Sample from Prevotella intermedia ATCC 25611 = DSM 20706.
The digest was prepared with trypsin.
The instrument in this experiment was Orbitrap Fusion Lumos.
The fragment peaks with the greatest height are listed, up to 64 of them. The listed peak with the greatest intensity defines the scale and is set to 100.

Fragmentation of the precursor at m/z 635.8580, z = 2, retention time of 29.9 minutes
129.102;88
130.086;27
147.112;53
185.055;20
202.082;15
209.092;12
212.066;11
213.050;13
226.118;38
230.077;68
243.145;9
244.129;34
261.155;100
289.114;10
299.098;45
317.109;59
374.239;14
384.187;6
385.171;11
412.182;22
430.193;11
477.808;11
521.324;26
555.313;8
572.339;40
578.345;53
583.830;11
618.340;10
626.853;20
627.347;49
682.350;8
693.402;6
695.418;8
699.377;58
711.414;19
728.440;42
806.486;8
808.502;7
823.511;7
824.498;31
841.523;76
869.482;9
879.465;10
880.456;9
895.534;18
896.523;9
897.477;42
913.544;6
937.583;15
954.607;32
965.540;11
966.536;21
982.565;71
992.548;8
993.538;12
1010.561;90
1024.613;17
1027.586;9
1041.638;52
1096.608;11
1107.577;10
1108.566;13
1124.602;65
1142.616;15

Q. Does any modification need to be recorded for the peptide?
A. No modification to report.

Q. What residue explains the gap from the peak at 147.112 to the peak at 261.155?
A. A residue mass of 114.043, that of asparagine (N), matches the observed gap of 114.043.

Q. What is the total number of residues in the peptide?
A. 11 amino acid residues.

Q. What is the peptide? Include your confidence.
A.
#1 DNSLLRPTINK	99%

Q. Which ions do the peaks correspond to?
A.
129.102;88 y_1-H2O
130.086;27 y_1-NH3
147.112;53 y_1
185.055;20 ?
202.082;15 a_2
209.092;12 ?
212.066;11 b_2-H2O
213.050;13 b_2-NH3
226.118;38 ?
230.077;68 b_2
243.145;9 y_2-H2O
244.129;34 y_2-NH3
261.155;100 y_2
289.114;10 a_3
299.098;45 b_3-H2O
317.109;59 b_3
374.239;14 y_3
384.187;6 ?
385.171;11 ?
412.182;22 b_4-H2O
430.193;11 b_4
477.808;11 y_8++
521.324;26 y_9++
555.313;8 y_5-NH3
572.339;40 y_5
578.345;53 y_10++
583.830;11 ?
618.340;10 ?
626.853;20 parent-H2O++
627.347;49 parent-NH3++
682.350;8 b_6-NH3
693.402;6 ?
695.418;8 ?
699.377;58 b_6
711.414;19 y_6-NH3
728.440;42 y_6
806.486;8 ?
808.502;7 ?
823.511;7 y_7-H2O
824.498;31 y_7-NH3
841.523;76 y_7
869.482;9 a_8
879.465;10 b_8-H2O
880.456;9 b_8-NH3
895.534;18 ?
896.523;9 ?
897.477;42 b_8
913.544;6 ?
937.583;15 y_8-NH3
954.607;32 y_8
965.540;11 ?
966.536;21 ?
982.565;71 a_9
992.548;8 b_9-H2O
993.538;12 b_9-NH3
1010.561;90 b_9
1024.613;17 y_9-NH3
1027.586;9 ?
1041.638;52 y_9
1096.608;11 a_10
1107.577;10 b_10-NH3
1108.566;13 ?
1124.602;65 b_10
1142.616;15 ?